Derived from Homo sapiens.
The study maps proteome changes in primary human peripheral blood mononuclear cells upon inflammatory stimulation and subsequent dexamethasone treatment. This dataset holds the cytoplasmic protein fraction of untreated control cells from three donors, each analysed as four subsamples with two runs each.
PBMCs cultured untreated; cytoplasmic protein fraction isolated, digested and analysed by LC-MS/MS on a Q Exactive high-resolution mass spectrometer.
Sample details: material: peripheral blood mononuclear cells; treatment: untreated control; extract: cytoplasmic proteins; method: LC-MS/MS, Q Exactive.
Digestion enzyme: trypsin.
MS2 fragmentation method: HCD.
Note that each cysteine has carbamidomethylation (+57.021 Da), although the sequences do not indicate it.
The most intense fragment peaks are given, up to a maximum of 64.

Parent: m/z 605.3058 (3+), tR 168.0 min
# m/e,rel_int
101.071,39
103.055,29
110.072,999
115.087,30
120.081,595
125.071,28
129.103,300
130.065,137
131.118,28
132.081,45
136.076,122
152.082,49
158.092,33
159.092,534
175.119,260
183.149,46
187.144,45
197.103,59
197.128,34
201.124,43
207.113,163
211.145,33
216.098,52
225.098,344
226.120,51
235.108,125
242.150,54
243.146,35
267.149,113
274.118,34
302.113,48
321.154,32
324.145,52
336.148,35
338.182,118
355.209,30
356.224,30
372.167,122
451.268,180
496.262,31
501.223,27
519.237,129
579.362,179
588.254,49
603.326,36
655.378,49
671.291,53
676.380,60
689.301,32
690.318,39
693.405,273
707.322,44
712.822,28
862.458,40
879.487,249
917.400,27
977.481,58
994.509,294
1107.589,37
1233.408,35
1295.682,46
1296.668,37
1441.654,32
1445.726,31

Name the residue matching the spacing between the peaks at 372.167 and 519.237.
The peaks are 147.070 apart, matching phenylalanine (F) with residue mass 147.068.

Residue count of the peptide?
Residues: 14.

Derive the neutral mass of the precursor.
Multiplying (m/z − 1.00728) by 3 gives a neutral mass of 1812.896 Da.

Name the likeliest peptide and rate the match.
- HSFFSTIDWNKLYR | 0.99

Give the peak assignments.
175.119 y1 +R, 338.182 y2 +Y, 451.268 y3 +L, 579.362 y4 +K, 693.405 y5 +N, 879.487 y6 +W, 994.509 y7 +D, 1107.589 y8 +I, 1295.682 y10 +ST, 225.098 b2 +HS, 372.167 b3 +F, 519.237 b4 +F, 707.322 b6 +ST, 158.092 y1-NH3, 321.154 y2-NH3, 676.380 y5-NH3, 862.458 y6-NH3, 977.481 y7-NH3, 501.223 b4-H2O, 588.254 b5-H2O, 689.301 b6-H2O, 197.103 a2, 207.113 int. SF-CO, 235.108 int. SF, 243.146 int. NK, 274.118 int. DW-CO, 302.113 int. DW, 110.072 H immonium, 120.081 F immonium, 136.076 Y immonium, 159.092 W immonium